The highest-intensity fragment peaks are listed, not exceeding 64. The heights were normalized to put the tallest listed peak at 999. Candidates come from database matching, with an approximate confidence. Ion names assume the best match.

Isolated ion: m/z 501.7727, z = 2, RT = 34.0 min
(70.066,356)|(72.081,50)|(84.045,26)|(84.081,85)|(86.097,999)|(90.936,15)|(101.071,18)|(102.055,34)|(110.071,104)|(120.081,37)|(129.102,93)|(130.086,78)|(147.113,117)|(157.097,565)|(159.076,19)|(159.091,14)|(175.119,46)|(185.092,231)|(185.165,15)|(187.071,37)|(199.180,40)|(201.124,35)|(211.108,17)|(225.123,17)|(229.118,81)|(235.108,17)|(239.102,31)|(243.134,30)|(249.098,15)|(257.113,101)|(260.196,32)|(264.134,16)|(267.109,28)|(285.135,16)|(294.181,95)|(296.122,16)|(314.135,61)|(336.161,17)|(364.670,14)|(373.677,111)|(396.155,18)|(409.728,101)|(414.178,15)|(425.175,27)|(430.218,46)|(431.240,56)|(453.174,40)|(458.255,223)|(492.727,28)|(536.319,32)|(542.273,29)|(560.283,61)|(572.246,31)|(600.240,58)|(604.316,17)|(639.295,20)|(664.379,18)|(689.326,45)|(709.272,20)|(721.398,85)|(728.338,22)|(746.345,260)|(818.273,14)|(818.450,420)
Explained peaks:
- 70.07: P immonium
- 84.05: Q-NH3 immonium
- 86.10: L/I immonium
- 101.07: Q immonium
- 120.08: F immonium
- 157.10: a2
- 175.12: y1
- 185.09: b2
- 264.13: b3-H2O
- 409.73: y7++
- 458.26: y8++
- 536.32: y4
- 664.38: y5
- 721.40: y6
- 818.45: y7
Best hit: SPPGQTLFR - almost certain, 99%
Molecular formula: C45H71N13O13; Mass error: +1.4 ppm; Share of listed intensity explained: 59%; Backbone bonds with an ion: 6 of 8; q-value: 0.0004; Protein match: Protein O-glucosyltransferase 3 (POGLUT3, A0A3Q1MGM6); Protein positions: 65-73; Observed mass: 1001.531 Da

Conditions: Species: Bos taurus. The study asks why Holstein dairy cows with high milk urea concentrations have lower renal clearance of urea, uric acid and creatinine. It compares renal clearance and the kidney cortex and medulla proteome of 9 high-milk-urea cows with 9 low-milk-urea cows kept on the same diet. Conditions of this sample: strain: German Holstein; material: kidney cortex and medulla; medium: total mixed ration, 15% crude protein. The proteins were cleaved with trypsin. Note that the instrument was Q Exactive HF.